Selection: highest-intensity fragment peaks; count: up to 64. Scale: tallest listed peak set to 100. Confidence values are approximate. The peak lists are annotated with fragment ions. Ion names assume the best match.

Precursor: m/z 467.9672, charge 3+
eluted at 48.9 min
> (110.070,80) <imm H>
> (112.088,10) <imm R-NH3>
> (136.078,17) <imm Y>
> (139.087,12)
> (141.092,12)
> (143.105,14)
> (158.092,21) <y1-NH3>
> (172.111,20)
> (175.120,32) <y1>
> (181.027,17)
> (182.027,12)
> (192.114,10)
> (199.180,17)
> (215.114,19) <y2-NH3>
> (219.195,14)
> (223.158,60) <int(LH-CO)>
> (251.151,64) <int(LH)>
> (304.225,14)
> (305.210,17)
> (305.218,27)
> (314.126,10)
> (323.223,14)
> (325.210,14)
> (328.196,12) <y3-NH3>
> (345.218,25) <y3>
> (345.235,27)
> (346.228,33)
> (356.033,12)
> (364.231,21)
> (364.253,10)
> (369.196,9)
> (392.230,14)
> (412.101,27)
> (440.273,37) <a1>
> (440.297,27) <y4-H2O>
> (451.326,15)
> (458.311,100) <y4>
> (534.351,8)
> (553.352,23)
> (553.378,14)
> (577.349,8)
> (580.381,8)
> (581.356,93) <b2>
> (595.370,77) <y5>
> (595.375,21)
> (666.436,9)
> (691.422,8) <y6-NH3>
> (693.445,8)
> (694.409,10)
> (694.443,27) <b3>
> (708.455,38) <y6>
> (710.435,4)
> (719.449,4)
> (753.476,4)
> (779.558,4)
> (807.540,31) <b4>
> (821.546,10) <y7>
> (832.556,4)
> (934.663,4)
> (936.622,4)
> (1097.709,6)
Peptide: [iTRAQ8plex]-YLLLHLLGR
P(correct): 99%
Also possible: nothing close
PTMs: an iTRAQ 8-plex tag on the N-terminus | Elemental formula: C60[13C]7H112N17[15N]O14 | Calculated monoisotopic mass: 1400.8811 Da | Error: -0.9 ppm | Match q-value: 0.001 | Neutral mass: 1400.880 Da | Order not fixed by the main ion series: Y1-L2, L7-G8

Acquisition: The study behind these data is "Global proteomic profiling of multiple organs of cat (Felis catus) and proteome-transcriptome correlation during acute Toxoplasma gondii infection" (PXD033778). Taxonomy: Felis catus. Sample conditions: time: 7 days post-infection. The protease used was trypsin. MS/MS acquired on TripleTOF 5600.